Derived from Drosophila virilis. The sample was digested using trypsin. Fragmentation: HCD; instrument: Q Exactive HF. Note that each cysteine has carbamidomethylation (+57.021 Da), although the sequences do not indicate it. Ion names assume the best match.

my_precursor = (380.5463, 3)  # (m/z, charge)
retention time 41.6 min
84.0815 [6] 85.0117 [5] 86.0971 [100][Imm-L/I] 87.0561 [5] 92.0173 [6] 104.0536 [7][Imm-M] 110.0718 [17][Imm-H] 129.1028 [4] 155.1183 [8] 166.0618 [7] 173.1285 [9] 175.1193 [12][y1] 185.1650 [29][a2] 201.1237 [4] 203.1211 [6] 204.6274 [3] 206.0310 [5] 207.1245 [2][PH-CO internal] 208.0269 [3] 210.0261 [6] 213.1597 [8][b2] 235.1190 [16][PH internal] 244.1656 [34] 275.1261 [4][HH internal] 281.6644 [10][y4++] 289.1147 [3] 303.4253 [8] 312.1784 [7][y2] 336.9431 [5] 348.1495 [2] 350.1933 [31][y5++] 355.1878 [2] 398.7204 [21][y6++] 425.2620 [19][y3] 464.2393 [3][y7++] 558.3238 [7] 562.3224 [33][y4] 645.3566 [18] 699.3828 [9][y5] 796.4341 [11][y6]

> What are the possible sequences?
LVMPHHLHR
Confidence: 0.99